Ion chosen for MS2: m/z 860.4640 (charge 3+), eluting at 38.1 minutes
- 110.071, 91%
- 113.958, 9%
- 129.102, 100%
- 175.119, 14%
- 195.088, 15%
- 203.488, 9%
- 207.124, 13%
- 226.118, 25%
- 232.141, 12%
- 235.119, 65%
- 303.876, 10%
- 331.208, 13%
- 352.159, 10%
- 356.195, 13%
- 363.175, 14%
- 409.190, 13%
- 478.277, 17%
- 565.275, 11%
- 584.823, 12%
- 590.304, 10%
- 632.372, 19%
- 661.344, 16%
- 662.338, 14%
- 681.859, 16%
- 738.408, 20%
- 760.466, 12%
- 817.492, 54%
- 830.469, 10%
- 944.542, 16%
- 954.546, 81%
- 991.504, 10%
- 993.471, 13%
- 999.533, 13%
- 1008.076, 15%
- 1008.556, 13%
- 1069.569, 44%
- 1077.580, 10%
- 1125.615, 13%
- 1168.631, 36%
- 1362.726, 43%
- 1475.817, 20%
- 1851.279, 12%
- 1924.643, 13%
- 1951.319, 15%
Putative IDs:
- SDKPHQNLAIIGHVDHGKSTLVGR (0.99)
Mods: none; Chemical formula: C111H183N37O34; Monoisotopic mass: 2578.3728 Da; Intensity explained: 70%; Bonds covered: 14 of 23; Observed mass: 2578.370 Da; Order not fixed by the main ion series: S1-H5, Q6-L8, G12-H13, S19-L21
Fragment assignments:
110.071  imm. H
175.119  y1
195.088  int(GH)
207.124  int(PH-CO)
232.141  y2
235.119  int(PH)
331.208  y3
352.159  int(HVD)
356.195  int(QNL)
363.175  int(PHQ)
565.275  b5
584.823  y11^2
590.304  int(PHQNL)
632.372  y6
661.344  int(PHQNLA)
681.859  y13^2
738.408  y14^2
760.466  y7
817.492  y8
830.469  y16^2
954.546  y9
991.504  b9
999.533  y19-NH3^2
1008.076  y19^2
1069.569  y10
1168.631  y11
1362.726  y13
1475.817  y14

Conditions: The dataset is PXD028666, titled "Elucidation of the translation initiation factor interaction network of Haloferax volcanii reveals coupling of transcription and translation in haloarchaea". Organism: Haloferax volcanii. Sample details: material: cytoplasmic extract, nickel affinity eluate; extract: His6-tag co-affinity isolation, tryptic digest. Digestion: trypsin. Spectra from LTQ Orbitrap Velos, fragmentation method HCD.